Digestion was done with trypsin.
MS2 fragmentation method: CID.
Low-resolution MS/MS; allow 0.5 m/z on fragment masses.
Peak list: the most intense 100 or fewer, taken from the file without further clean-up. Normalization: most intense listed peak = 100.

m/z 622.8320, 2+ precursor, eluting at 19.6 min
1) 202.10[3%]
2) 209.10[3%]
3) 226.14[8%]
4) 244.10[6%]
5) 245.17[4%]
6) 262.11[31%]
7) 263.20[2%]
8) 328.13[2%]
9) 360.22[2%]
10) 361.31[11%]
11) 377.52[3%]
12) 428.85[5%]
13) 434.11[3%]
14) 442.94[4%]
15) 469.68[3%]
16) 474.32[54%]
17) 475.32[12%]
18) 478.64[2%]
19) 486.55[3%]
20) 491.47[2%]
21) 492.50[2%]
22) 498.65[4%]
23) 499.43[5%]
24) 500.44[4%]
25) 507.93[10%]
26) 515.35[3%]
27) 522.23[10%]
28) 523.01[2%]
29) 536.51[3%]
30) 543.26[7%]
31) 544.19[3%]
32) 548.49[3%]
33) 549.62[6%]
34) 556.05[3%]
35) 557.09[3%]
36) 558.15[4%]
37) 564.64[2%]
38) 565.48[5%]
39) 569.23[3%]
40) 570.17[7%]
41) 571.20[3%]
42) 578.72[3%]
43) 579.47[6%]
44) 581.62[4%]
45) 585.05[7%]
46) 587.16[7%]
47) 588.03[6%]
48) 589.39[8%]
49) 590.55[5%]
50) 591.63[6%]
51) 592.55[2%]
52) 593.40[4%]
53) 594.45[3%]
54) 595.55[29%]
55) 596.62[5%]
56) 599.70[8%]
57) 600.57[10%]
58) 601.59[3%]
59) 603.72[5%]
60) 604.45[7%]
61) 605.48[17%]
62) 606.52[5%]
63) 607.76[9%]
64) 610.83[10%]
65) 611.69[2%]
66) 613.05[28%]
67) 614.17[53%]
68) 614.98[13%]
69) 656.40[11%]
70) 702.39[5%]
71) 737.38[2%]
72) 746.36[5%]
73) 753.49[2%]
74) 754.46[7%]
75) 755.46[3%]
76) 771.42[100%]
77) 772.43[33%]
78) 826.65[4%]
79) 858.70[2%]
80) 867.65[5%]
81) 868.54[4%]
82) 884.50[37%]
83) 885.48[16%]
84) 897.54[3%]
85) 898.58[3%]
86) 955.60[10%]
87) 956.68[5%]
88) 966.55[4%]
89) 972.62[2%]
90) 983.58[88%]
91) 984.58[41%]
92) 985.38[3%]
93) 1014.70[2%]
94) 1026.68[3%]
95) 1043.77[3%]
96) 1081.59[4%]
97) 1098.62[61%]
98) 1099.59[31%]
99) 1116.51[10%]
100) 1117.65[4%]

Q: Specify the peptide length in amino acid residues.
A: The peptide is 11 residues long.

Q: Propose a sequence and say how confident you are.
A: SNANRLDLVDK, secure, 99%

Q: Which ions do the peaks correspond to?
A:
- b2, 202.10
- y2, 262.11
- y3, 361.31
- y4, 474.32
- y4 isotope, 475.32
- a5, 515.35
- y9^2+, 522.23
- b5, 543.26
- b5 isotope, 544.19
- y5, 589.39
- parent-18^2+, 614.17
- b6, 656.40
- y6, 702.39
- b7-18, 753.49
- b7-17, 754.46
- b7-17 isotope, 755.46
- b7, 771.42
- b7 isotope, 772.43
- b8, 884.50
- b8 isotope, 885.48
- y8-17 or a9, 955.60
- b9-17, 966.55
- y8, 972.62
- b9, 983.58
- b9 isotope, 984.58
- b10-17, 1081.59
- b10, 1098.62
- b10 isotope, 1099.59

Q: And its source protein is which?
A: Uncharacterized protein YqeY (yqeY, P54464), residues 69 to 79.

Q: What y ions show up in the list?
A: y2, y3, y4, y5, y6, y8 and y9.